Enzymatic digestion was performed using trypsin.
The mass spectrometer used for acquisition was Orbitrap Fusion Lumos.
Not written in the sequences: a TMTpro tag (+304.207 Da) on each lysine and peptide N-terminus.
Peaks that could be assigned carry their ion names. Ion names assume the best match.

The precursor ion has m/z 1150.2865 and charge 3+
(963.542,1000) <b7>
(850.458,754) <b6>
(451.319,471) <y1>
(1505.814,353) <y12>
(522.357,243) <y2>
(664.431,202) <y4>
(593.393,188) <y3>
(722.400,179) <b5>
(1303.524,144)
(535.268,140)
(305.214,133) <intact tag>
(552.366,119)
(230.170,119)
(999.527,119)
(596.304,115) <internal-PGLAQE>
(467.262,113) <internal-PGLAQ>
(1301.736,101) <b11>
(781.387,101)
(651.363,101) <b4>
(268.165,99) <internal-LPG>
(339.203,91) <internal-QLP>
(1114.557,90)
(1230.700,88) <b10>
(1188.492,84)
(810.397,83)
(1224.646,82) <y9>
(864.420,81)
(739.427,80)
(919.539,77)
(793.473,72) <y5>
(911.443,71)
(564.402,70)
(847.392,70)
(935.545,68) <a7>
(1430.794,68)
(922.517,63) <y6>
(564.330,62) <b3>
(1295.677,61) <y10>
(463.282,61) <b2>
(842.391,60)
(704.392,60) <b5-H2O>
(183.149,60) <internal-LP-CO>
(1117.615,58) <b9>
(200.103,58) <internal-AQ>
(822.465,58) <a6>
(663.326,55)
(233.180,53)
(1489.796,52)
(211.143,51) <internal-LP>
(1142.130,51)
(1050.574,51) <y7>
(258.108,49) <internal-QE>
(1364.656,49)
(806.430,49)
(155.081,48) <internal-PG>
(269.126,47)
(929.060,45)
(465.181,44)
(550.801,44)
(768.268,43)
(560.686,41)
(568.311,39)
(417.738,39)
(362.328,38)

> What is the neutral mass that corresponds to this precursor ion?
3447.838 Da, from (m/z − 1.00728) × 3.

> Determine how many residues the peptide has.
29 amino acid residues.

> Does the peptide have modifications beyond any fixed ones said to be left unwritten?
No modifications to list.

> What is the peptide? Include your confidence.
GTTSAQLPGLAQENATVPIASSQEEAAAK
Confidence: confident

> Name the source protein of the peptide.
Protein phosphatase 1 regulatory subunit 21 (Ppp1r21, Q3TDD9), residues 606 to 634.

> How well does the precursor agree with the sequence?
m/z calculated: 1150.2854. Resulting error: +1.0 ppm.

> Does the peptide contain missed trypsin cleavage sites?
Zero.